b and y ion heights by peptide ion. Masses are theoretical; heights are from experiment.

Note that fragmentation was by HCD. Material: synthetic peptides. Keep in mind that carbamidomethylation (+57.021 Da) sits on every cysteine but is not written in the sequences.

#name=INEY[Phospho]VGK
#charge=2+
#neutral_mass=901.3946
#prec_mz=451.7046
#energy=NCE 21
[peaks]
147.113/3.0 [y1] 204.134/9.0 [y2] 228.134/36.0 [b2] 303.203/10.0 [y3]
357.177/7.0 [b3] 395.163/12.0 [y6++] 546.232/20.0 [y4] 600.207/4.0 [b4]
675.275/72.0 [y5] 699.275/2.0 [b5] 756.296/1.0 [b6] 789.318/100.0 [y6]
END

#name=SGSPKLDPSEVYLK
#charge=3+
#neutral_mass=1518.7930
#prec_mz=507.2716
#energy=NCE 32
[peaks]
145.061/100.0 [b2] 147.113/54.0 [y1] 232.093/42.0 [b3] 260.197/57.0 [y2]
261.668/3.0 [y4++] 329.146/2.0 [b4] 343.179/7.0 [b7++] 391.706/4.0 [b8++]
418.232/83.0 [y7++] 423.260/72.0 [y3] 457.241/5.0 [b5] 475.745/1.0 [y8++]
499.743/1.0 [b10++] 522.329/63.0 [y4] 549.277/2.0 [b11++] 570.325/12.0 [b6]
596.335/18.0 [y10++] 644.861/50.0 [y11++] 651.371/61.0 [y5] 685.352/95.0 [b7]
687.351/4.0 [b13++] 688.377/24.0 [y12++] 716.888/13.0 [y13++] 738.403/58.0 [y6]
782.404/5.0 [b8] 835.456/74.0 [y7] 869.436/5.0 [b9] 950.483/20.0 [y8]
998.479/7.0 [b10] 1063.567/21.0 [y9] 1097.547/2.0 [b11] 1191.662/4.0 [y10]
END

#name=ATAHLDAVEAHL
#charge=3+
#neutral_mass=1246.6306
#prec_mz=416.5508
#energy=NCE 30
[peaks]
132.102/6.0 [y1] 173.092/19.0 [b2] 269.161/100.0 [y2] 284.658/5.0 [y5++]
305.153/7.0 [b6++] 340.198/42.0 [y3] 381.188/13.0 [b4] 469.241/64.0 [y4]
494.272/9.0 [b5] 502.762/54.0 [y9++] 538.280/28.0 [y10++] 568.309/17.0 [y5]
588.804/25.0 [y11++] 609.299/44.0 [b6] 639.346/15.0 [y6] 680.336/43.0 [b7]
754.373/29.0 [y7] 779.405/3.0 [b8] 867.457/29.0 [y8] 908.447/10.0 [b9]
1004.516/2.0 [y9]
END

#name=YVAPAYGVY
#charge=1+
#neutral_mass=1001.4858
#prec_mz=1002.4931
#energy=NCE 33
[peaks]
182.081/10.8 [y1] 263.139/43.1 [b2] 281.150/21.5 [y2] 334.176/29.2 [b3]
338.171/9.2 [y3] 431.229/16.9 [b4] 501.234/30.8 [y4] 502.266/18.5 [b5]
665.329/10.8 [b6] 669.324/100.0 [y6] 722.351/21.5 [b7] 740.361/26.1 [y7]
821.419/6.2 [b8]
END

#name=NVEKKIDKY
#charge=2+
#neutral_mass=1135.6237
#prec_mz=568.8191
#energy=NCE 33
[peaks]
182.081/15.0 [y1] 214.119/58.0 [b2] 310.176/40.0 [y2] 343.161/17.0 [b3]
397.742/3.0 [y6++] 425.203/14.0 [y3] 462.263/13.0 [y7++] 471.256/4.0 [b4]
478.282/74.0 [b8++] 511.798/28.0 [y8++] 538.287/15.0 [y4] 599.351/11.0 [b5]
666.382/32.0 [y5] 712.435/14.0 [b6] 794.477/41.0 [y6] 827.462/33.0 [b7]
923.520/100.0 [y7] 955.557/2.0 [b8] 1022.588/5.0 [y8]
END

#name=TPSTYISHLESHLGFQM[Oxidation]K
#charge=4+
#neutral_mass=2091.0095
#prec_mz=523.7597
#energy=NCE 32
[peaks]
147.113/10.5 [y1] 199.108/44.2 [b2] 286.140/9.3 [b3] 294.148/19.8 [y2]
370.194/14.0 [y6++] 387.187/2.3 [b4] 422.207/10.5 [y3] 438.723/9.3 [y7++]
444.217/3.5 [b8++] 448.224/10.5 [y11+++] 451.886/2.3 [b12+++] 477.235/8.1 [y12+++]
482.239/16.3 [y8++] 500.759/3.5 [b9++] 508.588/2.3 [b14+++] 514.929/11.6 [y13+++]
546.761/9.3 [y9++] 550.251/5.8 [b5] 557.611/5.8 [b15+++] 565.280/4.7 [b10++]
569.275/44.2 [y4] 600.297/5.8 [b16+++] 602.966/25.6 [y15+++] 603.303/55.8 [y10++]
608.796/5.8 [b11++] 626.297/100.0 [y5] 631.977/36.0 [y16+++] 663.335/20.9 [b6]
664.328/18.6 [y17+++] 671.832/25.6 [y11++] 677.325/4.7 [b12++] 715.348/67.4 [y12++]
739.381/27.9 [y6] 750.367/2.3 [b7] 771.890/32.6 [y13++] 835.912/1.2 [b15++]
853.422/25.6 [y14++] 876.440/3.5 [y7] 903.946/9.3 [y15++] 947.462/10.5 [y16++]
963.472/5.8 [y8] 1092.514/9.3 [y9] 1129.552/2.3 [b10] 1205.598/7.0 [y10]
1216.584/2.3 [b11]
END